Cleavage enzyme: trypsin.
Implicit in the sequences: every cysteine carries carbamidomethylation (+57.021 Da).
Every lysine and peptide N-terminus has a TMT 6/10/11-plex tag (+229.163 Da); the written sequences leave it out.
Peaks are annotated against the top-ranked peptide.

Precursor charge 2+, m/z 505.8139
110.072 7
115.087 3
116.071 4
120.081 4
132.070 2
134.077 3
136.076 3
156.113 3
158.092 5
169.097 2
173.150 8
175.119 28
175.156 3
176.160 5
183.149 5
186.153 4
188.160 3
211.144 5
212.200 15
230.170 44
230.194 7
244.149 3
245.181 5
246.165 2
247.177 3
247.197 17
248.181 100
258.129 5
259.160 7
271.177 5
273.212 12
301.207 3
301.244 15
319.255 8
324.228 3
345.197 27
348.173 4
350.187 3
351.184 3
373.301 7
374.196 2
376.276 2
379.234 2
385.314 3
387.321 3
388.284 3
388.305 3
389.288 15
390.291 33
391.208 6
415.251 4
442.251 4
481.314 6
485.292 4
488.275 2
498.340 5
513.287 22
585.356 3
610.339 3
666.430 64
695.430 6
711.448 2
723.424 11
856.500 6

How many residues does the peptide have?
7 residues.

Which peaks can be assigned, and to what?
| m/z | ion |
|---|---|
| 175.12 | y1 |
| 498.34 | y4 |
| 666.43 | y6 |
| 345.20 | b1 |
| 442.25 | b2 |
| 513.29 | b3 |
| 610.34 | b4 |
| 723.42 | b5 |
| 158.09 | y1-NH3 |
| 271.18 | y2-NH3 |
| 481.31 | y4-NH3 |
| 485.29 | a3 |
| 695.43 | a5 |
| 324.23 | int PIL |
| 379.23 | int PAPI |
| 230.17 | cleaved tag |

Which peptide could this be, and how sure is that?
DPAPILR
P(correct): 99%

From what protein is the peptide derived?
Plastoquinone biosynthesis coenzyme/ Coq4 family protein (Synpcc7942_0304, Q31RI3), residues 170 to 176.

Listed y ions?
y1, y4 and y6.

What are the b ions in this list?
b1, b2, b3, b4 and b5.